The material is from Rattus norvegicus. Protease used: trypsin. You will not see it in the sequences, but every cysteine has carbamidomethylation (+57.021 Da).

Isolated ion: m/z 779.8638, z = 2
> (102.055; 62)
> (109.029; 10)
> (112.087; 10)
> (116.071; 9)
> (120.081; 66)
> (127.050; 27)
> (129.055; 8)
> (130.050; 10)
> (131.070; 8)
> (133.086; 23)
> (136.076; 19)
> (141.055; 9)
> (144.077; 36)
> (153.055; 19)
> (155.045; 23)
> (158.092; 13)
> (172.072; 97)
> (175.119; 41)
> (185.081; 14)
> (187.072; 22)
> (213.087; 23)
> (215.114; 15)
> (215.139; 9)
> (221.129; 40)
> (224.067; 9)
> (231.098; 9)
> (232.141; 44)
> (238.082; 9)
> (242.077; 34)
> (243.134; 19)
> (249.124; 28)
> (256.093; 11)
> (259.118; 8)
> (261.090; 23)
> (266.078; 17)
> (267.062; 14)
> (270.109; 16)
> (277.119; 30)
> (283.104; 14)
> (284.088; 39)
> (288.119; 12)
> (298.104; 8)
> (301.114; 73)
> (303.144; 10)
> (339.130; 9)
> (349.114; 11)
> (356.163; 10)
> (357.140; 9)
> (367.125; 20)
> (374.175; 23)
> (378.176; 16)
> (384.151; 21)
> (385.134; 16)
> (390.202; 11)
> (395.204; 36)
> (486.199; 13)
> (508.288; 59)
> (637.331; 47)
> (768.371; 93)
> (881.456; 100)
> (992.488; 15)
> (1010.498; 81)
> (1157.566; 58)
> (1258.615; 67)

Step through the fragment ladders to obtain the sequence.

Precursor: m/z 779.8638; charge: 2+; neutral mass: 1557.713 Da.

y series (read from the C-terminus; start 19.018, water plus a proton):
y1 175.119: +156.101 = R
y2 232.141: +57.022 = G
y3 395.204: +163.063 = Y
y4 508.288: +113.084 = L/I
y5 637.331: +129.043 = E
y6 768.371: +131.040 = M
y7 881.456: +113.085 = L/I
y8 1010.498: +129.042 = maybe E
y9 1157.566: +147.068 = F
y10 1258.615: +101.049 = T
Spacing between the final y ion and MH+: 300.11 = maybe H + Y, or N + W; order not shown

In the b series, reading runs from the N-terminus and begins at a proton (1.007):
b2 172.072: +171.065 = maybe G + N; order not shown
b3 301.114: +129.042 = E

What the steps support is (171.065 Da)ETF(129.042 Da)LMELYGR; they leave the rest open. L = Leu or Ile.

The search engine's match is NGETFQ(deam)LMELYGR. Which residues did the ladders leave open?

The gap of 171.065 is NG, calculated 171.064.
The gap of 129.042 is Q(deam), calculated 129.043.
Calculated mass 1557.713 Da; observed 1557.713 Da.

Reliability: near certain
Peak annotations: y7 at 881.456, b2 at 172.072, y6 at 768.371, y8 at 1010.498, b3 at 301.114, y10 at 1258.615, imm F at 120.081, imm E at 102.055, y4 at 508.288, y9 at 1157.566, y5 at 637.331, y2 at 232.141, y1 at 175.119, int. TF-28 at 221.129, b3-17 at 284.088, y3 at 395.204, a2 at 144.077, int. FQ(deam) at 277.119, int. TF at 249.124, int. Q(deam)LM at 374.175, b2-17 at 155.045, int. ME at 261.090, int. ET-18 at 213.087, int. GE at 187.072, b4-18 at 384.151, imm Y at 136.076, int. Q(deam)L at 243.134, y3-17 at 378.176, b4-17 at 385.134, int. GET-18 at 270.109, y8-18 at 992.488, y2-17 at 215.114, b3-18 at 283.104, y1-17 at 158.092, int. GET at 288.119, int. FQ(deam)L at 390.202, imm R-17 at 112.087, int. Q(deam)L-28 at 215.139, int. ET at 231.098